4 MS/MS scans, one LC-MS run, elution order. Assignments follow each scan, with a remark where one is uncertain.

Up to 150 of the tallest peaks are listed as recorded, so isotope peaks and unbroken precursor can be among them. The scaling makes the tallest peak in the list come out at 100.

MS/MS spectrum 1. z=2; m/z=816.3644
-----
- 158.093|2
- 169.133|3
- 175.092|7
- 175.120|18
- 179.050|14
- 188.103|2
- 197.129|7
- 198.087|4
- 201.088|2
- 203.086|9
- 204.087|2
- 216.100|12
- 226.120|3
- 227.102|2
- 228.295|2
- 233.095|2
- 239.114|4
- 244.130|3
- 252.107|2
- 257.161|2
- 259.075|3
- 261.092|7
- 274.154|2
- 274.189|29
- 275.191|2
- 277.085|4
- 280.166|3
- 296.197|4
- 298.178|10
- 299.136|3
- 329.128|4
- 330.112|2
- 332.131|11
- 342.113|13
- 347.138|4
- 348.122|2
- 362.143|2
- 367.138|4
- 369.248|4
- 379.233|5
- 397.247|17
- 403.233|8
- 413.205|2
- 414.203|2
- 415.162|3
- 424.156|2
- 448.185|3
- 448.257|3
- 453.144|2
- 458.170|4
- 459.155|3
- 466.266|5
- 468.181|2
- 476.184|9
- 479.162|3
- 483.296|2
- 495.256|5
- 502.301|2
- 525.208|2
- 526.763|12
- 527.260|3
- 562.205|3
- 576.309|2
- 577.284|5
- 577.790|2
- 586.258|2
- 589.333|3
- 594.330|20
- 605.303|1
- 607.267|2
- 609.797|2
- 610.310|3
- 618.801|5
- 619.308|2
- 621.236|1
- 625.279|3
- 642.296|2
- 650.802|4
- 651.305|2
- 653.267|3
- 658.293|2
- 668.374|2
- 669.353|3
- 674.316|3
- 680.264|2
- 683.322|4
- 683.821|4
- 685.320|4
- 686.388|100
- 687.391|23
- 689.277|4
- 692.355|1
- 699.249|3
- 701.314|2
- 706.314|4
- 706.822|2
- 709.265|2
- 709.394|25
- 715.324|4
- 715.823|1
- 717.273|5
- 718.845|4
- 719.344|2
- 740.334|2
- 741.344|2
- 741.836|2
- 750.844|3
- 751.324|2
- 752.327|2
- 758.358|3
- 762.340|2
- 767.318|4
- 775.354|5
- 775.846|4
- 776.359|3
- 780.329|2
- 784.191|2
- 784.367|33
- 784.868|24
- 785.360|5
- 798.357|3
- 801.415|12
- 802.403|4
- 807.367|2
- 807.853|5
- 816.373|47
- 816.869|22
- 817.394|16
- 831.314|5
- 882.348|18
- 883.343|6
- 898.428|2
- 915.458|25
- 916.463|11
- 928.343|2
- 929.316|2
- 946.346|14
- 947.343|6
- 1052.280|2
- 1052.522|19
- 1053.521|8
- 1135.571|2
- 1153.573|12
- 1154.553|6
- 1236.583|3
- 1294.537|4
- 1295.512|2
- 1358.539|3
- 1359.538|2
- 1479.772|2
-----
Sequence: MAEM[+15.9949]THNDPSVEVR (0.99)
Precursor mass error: +3.9 ppm
Observed mass: 1630.714 Da
Peak identities: 175.12 (y1), 274.19 (y2), 403.23 (y3), 502.30 (y4), 589.33 (y5), 686.39 (y6), 801.42 (y7), 915.46 (y8), 1052.52 (y9), 526.76 (y9++), 1153.57 (y10), 577.28 (y10++), 650.80 (y11++), 715.32 (y12++), 750.84 (y13++), 203.09 (b2), 332.13 (b3), 479.16 (b4), 717.27 (b6), 831.31 (b7), 946.35 (b8), 1358.54 (b12), 158.09 (y1-NH3), 257.16 (y2-NH3), 668.37 (y6-H2O), 669.35 (y6-NH3), 898.43 (y8-NH3), 618.80 (y11-CH4SO++), 642.30 (y11-NH3++), 706.31 (y12-H2O++), 718.85 (y13-CH4SO++), 741.84 (y13-H2O++), 562.21 (b5-H2O), 767.32 (b7-CH4SO), 882.35 (b8-CH4SO), 928.34 (b8-H2O), 929.32 (b8-NH3), 1294.54 (b12-CH4SO), 175.09 (a2), 689.28 (a6), 784.37 (precursor-CH4SO++), 807.37 (precursor-H2O++), 807.85 (precursor-NH3++), 201.09 (int AE), 239.11 (int TH), 259.08 (int EM[+15.9949]-H2O), 277.09 (int EM[+15.9949]), 330.11 (int AEM[+15.9949]-H2O), 348.12 (int AEM[+15.9949]), 367.14 (int HND), 413.21 (int PSVE), 204.09 (b2 13C), 275.19 (y2 13C), 527.26 (y9++ 13C), 577.79 (y10++ 13C), 619.31 (y11-CH4SO++ 13C), 651.31 (y11++ 13C), 687.39 (y6 13C), 706.82 (y12-H2O++ 13C), 715.82 (y12++ 13C), 719.34 (y13-CH4SO++ 13C), 784.87 (precursor-CH4SO++ 13C), 883.34 (b8-CH4SO 13C), 916.46 (y8 13C), 947.34 (b8 13C), 1053.52 (y9 13C), 1359.54 (b12 13C)

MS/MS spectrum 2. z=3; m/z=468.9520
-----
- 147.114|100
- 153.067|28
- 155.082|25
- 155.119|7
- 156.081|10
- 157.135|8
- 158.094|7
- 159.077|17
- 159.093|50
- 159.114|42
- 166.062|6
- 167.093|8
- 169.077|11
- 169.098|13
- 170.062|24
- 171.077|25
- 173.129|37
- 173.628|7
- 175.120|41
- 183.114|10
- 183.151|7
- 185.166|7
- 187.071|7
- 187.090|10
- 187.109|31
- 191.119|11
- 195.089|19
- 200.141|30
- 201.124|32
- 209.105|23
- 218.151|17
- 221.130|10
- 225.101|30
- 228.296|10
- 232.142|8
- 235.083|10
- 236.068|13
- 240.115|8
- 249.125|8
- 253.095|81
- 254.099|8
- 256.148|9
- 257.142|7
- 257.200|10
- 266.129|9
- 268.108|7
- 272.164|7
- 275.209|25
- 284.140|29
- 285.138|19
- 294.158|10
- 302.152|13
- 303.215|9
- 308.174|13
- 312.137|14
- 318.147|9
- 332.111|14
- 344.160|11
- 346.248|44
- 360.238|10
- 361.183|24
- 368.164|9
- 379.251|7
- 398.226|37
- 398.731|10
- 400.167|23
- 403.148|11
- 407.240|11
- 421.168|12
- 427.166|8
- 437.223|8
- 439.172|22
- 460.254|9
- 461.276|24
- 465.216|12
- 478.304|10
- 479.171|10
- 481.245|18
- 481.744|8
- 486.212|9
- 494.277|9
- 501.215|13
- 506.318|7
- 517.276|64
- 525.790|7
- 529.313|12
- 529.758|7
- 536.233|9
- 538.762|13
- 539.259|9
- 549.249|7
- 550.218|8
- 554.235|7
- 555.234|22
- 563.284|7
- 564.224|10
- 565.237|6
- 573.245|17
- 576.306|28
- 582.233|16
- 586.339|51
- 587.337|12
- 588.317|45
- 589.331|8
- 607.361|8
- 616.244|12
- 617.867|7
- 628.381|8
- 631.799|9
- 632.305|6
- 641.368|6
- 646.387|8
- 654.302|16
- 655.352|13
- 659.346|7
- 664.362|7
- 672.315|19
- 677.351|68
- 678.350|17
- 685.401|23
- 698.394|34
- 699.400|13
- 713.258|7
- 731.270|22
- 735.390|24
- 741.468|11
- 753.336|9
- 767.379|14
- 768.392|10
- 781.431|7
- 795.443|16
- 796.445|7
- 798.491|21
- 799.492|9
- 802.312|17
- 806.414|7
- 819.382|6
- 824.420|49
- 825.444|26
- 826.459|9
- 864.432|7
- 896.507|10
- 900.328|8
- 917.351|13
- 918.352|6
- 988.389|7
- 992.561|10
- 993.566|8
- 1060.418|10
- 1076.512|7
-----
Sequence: LSIVGHLVPEK[+57.0215]R (0.35)
Observed mass: 1403.834 Da
Peak identities: 175.12 (y1), 360.24 (y2), 586.34 (y4), 685.40 (y5), 798.49 (y6), 992.56 (y8), 646.39 (y11++), 201.12 (b2), 607.36 (b6), 158.09 (y1-NH3), 183.11 (b2-H2O), 173.13 (a2), 587.34 (y4 13C), 799.49 (y6 13C), 993.57 (y8 13C)

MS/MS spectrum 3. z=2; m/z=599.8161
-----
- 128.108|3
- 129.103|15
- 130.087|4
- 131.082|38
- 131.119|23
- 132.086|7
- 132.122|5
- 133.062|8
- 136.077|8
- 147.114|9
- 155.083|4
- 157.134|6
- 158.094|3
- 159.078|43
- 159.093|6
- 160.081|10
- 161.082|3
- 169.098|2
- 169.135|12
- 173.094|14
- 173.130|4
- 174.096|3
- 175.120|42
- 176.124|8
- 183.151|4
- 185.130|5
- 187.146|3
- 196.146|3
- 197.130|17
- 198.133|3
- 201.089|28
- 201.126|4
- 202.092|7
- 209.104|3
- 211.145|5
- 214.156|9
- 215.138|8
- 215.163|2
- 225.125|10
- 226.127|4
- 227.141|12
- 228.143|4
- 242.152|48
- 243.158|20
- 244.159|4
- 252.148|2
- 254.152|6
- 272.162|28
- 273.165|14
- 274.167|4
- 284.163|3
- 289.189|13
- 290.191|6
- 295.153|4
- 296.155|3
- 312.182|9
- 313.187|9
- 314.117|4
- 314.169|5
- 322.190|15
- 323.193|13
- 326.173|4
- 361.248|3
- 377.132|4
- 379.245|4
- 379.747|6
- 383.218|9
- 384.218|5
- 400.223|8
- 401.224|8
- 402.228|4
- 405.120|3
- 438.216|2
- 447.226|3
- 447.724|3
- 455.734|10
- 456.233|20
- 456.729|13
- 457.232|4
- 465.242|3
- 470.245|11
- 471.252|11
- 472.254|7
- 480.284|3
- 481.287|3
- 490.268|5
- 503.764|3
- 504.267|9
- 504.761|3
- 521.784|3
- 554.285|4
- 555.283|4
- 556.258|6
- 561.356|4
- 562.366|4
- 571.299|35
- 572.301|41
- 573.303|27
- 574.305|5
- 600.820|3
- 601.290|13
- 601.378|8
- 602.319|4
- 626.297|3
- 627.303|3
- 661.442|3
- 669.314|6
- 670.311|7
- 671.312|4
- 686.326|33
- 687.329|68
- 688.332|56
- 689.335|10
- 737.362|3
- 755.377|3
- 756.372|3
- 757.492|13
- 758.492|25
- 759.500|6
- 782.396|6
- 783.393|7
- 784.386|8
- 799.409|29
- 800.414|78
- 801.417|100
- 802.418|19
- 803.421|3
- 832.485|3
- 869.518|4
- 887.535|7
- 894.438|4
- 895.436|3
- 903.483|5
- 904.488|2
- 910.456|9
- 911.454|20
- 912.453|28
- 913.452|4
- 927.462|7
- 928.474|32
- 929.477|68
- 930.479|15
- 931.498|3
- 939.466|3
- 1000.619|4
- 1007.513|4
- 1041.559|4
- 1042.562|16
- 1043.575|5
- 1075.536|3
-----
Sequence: SALQLDTSAHR (0.99)
Precursor mass error: +6.2 ppm
Observed mass: 1197.618 Da
Peak identities: 175.12 (y1), 312.18 (y2), 383.22 (y3), 470.25 (y4), 571.30 (y5), 686.33 (y6), 799.41 (y7), 927.46 (y8), 159.08 (b2), 272.16 (b3), 400.22 (b4), 158.09 (y1-NH3), 295.15 (y2-NH3), 254.15 (b3-H2O), 131.08 (a2), 313.19 (int ALQ), 132.09 (a2 13C), 160.08 (b2 13C), 161.08 (b2 13C2), 176.12 (y1 13C), 384.22 (y3 13C)

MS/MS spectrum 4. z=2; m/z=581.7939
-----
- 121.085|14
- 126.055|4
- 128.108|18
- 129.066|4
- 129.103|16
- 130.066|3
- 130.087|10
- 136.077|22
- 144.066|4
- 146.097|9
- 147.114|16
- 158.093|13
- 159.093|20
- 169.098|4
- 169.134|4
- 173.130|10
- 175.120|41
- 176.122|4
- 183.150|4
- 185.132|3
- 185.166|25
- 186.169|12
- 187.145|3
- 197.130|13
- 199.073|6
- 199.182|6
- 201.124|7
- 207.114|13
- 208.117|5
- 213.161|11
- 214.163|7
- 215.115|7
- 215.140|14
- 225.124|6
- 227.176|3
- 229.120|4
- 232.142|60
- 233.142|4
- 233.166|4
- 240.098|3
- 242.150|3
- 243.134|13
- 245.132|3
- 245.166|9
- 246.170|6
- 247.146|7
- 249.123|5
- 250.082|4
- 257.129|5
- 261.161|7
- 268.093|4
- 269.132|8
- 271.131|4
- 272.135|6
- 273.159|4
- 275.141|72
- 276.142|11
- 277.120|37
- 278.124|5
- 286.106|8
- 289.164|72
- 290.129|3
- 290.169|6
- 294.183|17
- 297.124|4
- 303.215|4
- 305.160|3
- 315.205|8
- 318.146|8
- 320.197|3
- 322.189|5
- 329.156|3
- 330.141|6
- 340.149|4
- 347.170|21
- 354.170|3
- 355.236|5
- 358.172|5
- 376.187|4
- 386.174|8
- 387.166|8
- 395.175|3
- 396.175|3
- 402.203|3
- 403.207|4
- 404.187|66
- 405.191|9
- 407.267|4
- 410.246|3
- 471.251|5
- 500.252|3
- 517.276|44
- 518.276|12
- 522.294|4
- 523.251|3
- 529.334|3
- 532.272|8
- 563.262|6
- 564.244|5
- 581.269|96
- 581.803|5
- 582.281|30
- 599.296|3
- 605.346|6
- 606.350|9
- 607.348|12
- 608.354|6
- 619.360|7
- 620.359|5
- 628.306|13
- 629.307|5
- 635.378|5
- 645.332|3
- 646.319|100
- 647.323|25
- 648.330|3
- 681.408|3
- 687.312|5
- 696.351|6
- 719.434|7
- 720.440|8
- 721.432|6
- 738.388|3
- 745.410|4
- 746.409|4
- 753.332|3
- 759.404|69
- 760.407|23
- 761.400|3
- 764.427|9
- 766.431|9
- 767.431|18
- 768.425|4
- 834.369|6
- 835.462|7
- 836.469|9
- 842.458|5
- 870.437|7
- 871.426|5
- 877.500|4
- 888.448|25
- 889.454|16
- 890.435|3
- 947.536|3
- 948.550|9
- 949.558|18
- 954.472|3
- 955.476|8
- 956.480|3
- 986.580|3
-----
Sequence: [+27.9949]-VFEIEIDGGR (0.85)
Precursor mass error: +5.7 ppm
Observed mass: 1161.573 Da
Peak identities: 175.12 (y1), 232.14 (y2), 289.16 (y3), 888.45 (y8), 275.14 (b2), 404.19 (b3), 646.32 (b5), 759.40 (b6), 158.09 (y1-NH3), 215.12 (y2-NH3), 272.14 (y3-NH3), 387.17 (y4-NH3), 500.25 (y5-NH3), 870.44 (y8-H2O), 871.43 (y8-NH3), 257.13 (b2-H2O), 386.17 (b3-H2O), 628.31 (b5-H2O), 247.15 (a2), 376.19 (a3), 201.12 (int ID-CO), 215.14 (int EI-CO), 225.12 (int EI-H2O), 229.12 (int ID), 243.13 (int EI), 249.12 (int FE-CO), 277.12 (int FE), 471.25 (int IEID), 176.12 (y1 13C), 276.14 (b2 13C), 278.12 (int FE 13C), 290.17 (y3 13C), 405.19 (b3 13C), 629.31 (b5-H2O 13C), 647.32 (b5 13C), 648.33 (b5 13C2), 760.41 (b6 13C), 889.45 (y8 13C)

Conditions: The sample derives from Bombyx mori. Recorded for this sample: material: whole animal; time: egg, freshly laid (white); stage: egg. The digesting enzyme was trypsin. Spectra from Orbitrap Exploris 480, fragmentation method HCD.